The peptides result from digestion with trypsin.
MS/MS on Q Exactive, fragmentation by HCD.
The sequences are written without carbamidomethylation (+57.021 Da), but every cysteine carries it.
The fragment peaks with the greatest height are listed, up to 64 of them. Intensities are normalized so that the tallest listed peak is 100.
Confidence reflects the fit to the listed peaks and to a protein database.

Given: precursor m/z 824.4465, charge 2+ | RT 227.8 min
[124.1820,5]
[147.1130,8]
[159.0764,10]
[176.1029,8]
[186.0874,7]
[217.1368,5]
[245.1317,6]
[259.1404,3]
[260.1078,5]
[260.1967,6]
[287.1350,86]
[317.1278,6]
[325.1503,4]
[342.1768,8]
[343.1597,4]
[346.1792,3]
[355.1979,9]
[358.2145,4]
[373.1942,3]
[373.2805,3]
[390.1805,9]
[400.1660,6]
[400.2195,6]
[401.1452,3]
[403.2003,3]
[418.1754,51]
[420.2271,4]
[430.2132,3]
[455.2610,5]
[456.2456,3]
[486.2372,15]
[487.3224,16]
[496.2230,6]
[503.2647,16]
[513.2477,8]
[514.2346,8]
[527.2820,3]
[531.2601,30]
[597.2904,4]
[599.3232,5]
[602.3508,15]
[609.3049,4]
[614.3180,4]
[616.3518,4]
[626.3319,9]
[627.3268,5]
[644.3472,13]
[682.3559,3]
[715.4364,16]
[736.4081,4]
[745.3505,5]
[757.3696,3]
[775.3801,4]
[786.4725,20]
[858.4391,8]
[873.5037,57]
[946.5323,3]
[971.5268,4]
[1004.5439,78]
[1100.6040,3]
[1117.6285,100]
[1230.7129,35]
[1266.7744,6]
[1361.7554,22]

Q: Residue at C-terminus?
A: K (lysine).

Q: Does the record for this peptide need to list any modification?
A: The answer is no.

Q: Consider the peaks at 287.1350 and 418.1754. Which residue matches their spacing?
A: Taking the difference yields 131.0404, in agreement with methionine (M), residue mass 131.0405.

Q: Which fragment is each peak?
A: 147.1130 is y1 +K; 260.1967 is y2 +I; 373.2805 is y3 +L; 487.3224 is y4 +N; 602.3508 is y5 +D; 715.4364 is y6 +I; 786.4725 is y7 +A; 873.5037 is y8 +S; 1004.5439 is y9 +M; 1117.6285 is y10 +L; 1230.7129 is y11 +I; 1361.7554 is y12 +M; 159.0764 is b2 +TG; 287.1350 is b3 +Q; 418.1754 is b4 +M; 531.2601 is b5 +I; 644.3472 is b6 +L; 775.3801 is b7 +M; 1100.6040 is y10-NH3; 736.4081 is y13-H2O^2; 400.1660 is b4-H2O; 401.1452 is b4-NH3; 513.2477 is b5-H2O; 514.2346 is b5-NH3; 626.3319 is b6-H2O; 757.3696 is b7-H2O; 259.1404 is a3; 390.1805 is a4; 503.2647 is a5; 616.3518 is a6; 186.0874 is int GQ; 217.1368 is int MI-CO; 245.1317 is int MI; 260.1078 is int QM; 317.1278 is int GQM; 343.1597 is int IDN; 358.2145 is int MIL; 403.2003 is int LMSA; 430.2132 is int GQMI; 456.2456 is int IDNL

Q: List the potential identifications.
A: TGQMILMSAIDNLIK
Chance of being right: 99%

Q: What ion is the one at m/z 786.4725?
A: mz=786.4725; ion=y7; description=the last 7 residues (AIDNLIK), charge 1+